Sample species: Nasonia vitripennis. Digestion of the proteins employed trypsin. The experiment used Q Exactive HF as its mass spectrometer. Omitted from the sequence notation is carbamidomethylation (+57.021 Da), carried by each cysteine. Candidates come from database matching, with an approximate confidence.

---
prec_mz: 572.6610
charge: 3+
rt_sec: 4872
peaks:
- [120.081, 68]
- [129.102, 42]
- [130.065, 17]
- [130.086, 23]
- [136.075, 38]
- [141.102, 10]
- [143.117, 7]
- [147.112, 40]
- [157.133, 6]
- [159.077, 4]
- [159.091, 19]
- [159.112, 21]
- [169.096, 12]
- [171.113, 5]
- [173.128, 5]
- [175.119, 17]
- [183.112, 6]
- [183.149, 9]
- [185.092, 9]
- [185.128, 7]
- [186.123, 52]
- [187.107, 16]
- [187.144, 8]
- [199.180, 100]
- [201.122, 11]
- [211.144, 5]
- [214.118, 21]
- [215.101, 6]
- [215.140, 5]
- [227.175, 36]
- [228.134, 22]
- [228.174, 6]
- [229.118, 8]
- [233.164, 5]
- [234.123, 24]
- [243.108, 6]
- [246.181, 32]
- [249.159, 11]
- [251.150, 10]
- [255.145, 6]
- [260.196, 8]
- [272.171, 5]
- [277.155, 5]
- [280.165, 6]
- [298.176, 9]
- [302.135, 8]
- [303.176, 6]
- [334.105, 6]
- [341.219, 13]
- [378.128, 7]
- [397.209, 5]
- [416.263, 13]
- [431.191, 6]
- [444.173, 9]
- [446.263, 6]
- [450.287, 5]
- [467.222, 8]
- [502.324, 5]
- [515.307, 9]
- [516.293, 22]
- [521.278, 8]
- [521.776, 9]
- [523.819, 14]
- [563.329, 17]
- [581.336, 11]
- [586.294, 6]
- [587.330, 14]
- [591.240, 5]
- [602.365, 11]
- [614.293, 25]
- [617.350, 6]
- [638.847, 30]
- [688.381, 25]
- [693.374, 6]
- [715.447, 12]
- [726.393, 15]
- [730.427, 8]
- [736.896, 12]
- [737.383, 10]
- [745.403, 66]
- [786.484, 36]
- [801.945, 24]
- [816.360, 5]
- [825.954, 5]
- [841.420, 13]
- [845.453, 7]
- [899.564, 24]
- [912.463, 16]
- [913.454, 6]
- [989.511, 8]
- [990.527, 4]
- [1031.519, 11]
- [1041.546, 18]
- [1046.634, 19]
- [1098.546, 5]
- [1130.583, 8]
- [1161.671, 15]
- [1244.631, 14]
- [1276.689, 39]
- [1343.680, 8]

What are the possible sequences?
ILNVDDFLALRAEVK (0.99)

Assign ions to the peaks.
Imm-F at 120.08; y1-H2O at 129.10; y1-NH3 at 130.09; y1 at 147.11; LA-CO internal at 157.13; LA internal at 185.13; NV-CO internal at 186.12; VD-CO internal at 187.11; a2 at 199.18; EV-CO internal at 201.12; NV internal at 214.12; VD internal at 215.10; b2 at 227.18; LN internal at 228.13; EV internal at 229.12; y2 at 246.18; b3 at 341.22; DDF internal at 378.13; NVDD internal at 444.17; y4 at 446.26; y8 2+ at 450.29; y9-NH3 2+ at 515.31; y9 2+ at 523.82; y10 2+ at 581.34; y5 at 602.37; y11 2+ at 638.85; y12 2+ at 688.38; y6 at 715.45; y13-NH3 2+ at 736.90; y13 2+ at 745.40; y7 at 786.48; y14 2+ at 801.95; y8 at 899.56; y9 at 1046.63; y10 at 1161.67; y11 at 1276.69
Probable second peptide in the scan: HLSEFLGSDLDELIK (3+), giving b2 at 251.15; y2 at 260.20; b4 at 467.22; y4 at 502.32; b5 at 614.29; y5 at 617.35; y9 at 989.51